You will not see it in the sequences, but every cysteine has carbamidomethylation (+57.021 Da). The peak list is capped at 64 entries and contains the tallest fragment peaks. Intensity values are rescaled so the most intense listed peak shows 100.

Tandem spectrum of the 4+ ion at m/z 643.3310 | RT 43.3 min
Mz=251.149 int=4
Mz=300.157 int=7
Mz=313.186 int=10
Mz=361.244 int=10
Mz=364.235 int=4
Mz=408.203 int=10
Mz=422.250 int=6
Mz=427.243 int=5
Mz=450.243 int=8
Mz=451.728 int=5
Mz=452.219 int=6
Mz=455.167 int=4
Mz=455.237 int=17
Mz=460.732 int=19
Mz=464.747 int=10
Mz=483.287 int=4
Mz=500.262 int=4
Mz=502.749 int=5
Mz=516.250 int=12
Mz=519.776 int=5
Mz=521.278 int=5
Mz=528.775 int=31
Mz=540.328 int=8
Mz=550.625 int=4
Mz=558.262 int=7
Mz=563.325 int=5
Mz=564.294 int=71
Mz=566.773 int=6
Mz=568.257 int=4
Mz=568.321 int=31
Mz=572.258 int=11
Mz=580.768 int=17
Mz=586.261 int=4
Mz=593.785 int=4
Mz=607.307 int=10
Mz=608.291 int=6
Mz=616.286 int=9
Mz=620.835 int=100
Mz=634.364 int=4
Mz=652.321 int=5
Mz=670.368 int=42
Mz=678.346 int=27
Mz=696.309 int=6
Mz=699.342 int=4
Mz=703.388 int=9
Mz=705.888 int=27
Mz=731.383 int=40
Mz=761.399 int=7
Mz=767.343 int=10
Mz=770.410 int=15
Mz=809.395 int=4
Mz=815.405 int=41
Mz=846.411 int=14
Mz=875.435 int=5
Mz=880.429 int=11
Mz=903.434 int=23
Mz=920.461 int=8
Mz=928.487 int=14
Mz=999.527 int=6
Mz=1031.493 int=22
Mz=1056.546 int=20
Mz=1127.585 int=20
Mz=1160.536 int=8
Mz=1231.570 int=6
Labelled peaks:
int LH: 251.149
int LAGA: 313.186
y3: 361.244
int LHL: 364.235
y7++: 408.203
a4: 427.243
b8++: 452.219
int HAMD: 455.167
b4: 455.237
y8++: 464.747
y9++: 500.262
b9++: 516.250
y10-H2O++: 519.776
y10++: 528.775
a5: 540.328
y11++: 564.294
b5: 568.321
b10-NH3++: 572.258
b10++: 580.768
y5: 607.307
b11++: 616.286
y12++: 620.835
y13++: 670.368
y6: 678.346
a6: 703.388
y14++: 705.888
b6: 731.383
y15-H2O++: 761.399
y15++: 770.410
y7: 815.405
b7: 846.411
a8: 875.435
b8: 903.434
y18++: 920.461
y8: 928.487
y9: 999.527
b9: 1031.493
y10: 1056.546
y11: 1127.585
b10: 1160.536
b11: 1231.570
Peptide: GFLHLYN[+0.9840]GQEAVLAGALHAMDLTK
Conf.: 0.99
Modified residues: deamidation on N7
Formula: C116H180N30O34S
Precursor error: -1.9 ppm
Explained intensity: 84%
Observed mass: 2569.295 Da
Order taken from the database: G1-H4, M20-D21, L22-K24

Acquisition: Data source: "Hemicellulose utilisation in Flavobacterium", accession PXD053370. The specimen is from Flavobacterium sp. F52. Recorded for this sample: material: whole cells; medium: minimal A medium with glucose. The protein sample was treated with trypsin for digestion. Mass spectrometer: Orbitrap Fusion.